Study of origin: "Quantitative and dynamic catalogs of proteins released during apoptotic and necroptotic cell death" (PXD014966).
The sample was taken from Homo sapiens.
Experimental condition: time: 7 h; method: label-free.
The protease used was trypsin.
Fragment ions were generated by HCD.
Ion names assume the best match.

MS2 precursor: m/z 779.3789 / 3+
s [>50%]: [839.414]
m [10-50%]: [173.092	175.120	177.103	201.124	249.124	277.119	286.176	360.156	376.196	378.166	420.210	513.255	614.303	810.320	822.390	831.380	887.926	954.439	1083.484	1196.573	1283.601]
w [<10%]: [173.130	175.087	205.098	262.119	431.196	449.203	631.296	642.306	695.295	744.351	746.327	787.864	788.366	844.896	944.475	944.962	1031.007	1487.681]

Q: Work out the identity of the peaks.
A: y(1) = 175.12 | y(3) = 376.20 | y(4) = 513.26 | y(5) = 614.30 | y(7) = 839.41 | y(7)(2+) = 420.21 | y(8) = 954.44 | y(9) = 1083.48 | y(10) = 1196.57 | y(11) = 1283.60 | y(11)(2+) = 642.31 | y(13) = 1487.68 | y(13)(2+) = 744.35 | y(14)(2+) = 787.86 | y(15)(2+) = 831.38 | y(16)(2+) = 887.93 | y(17)(2+) = 944.48 | b(2) = 277.12 | b(3) = 378.17 | b(4) = 449.20 | y(7)-NH3 = 822.39 | b(3)-H2O = 360.16 | b(4)-H2O = 431.20 | a(2) = 249.12 | int TA = 173.09 | int LS-CO = 173.13 | int GF-CO = 177.10 | int LS = 201.12 | int GF = 205.10 | int TAL = 286.18 | y(14)(2+) M+1 = 788.37

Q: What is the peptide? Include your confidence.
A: FETALLSSGFSLEDPQTHSNR
Confidence: 0.99

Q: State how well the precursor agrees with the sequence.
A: The expected m/z is 779.3766, making the error +2.9 ppm.

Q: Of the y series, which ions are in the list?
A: y1, y3, y4, y5, y7, y8, y9, y10, y11, y13, y14, y15, y16 and y17.

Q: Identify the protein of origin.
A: Heat shock protein HSP 90-beta (HSP90AB1, P08238), residues 659 to 679.

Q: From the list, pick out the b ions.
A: b2, b3 and b4.